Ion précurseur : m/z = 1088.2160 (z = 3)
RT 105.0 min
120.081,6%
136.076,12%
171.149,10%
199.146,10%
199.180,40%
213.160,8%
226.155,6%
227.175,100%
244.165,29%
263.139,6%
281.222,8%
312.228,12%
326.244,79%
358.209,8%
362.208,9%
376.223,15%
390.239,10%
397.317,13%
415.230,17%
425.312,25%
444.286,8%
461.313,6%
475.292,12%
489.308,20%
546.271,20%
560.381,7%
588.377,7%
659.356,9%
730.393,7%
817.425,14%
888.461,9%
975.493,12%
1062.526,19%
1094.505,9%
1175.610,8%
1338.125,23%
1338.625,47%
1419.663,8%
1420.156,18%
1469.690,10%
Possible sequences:
1. LLVVYPWTQRYFDSFGDLSSASAIMGNPK (99%)
Calculated monoisotopic mass: 3261.6169 Da; Error: +2.8 ppm; Intensity explained: 88%; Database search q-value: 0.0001; Neutral mass: 3261.626 Da
Ion assignments: y2 at 244.165, y3 at 358.209, y4 at 415.230, y5 at 546.271, y6 at 659.356, y7 at 730.393, y8 at 817.425, y9 at 888.461, y10 at 975.493, y11 at 1062.526, y12 at 1175.610, y24 2+ at 1338.125, y25 2+ at 1419.663, b2 at 227.175, b3 at 326.244, b4 at 425.312, b5 at 588.377, y2-H2O at 226.155, a2 at 199.180, a4 at 397.317, a5 at 560.381, internal VV-CO at 171.149, internal VV at 199.146, internal LV at 213.160, internal VY at 263.139, internal LVV at 312.228, internal VVY at 362.208, internal LVVY at 475.292, immonium F at 120.081, immonium Y at 136.076, y24 2+ isotope at 1338.625, y25 2+ isotope at 1420.156

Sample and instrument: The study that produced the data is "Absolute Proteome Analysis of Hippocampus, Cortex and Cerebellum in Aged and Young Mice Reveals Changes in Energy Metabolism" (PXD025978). Organism of origin: Mus musculus. Conditions of this sample: strain: C57BL/10J; extract: SDS lysate, MED FASP LysC and trypsin digest. Digestion enzyme: trypsin. The measurements used Q Exactive HF as the mass spectrometer and HCD for fragmentation.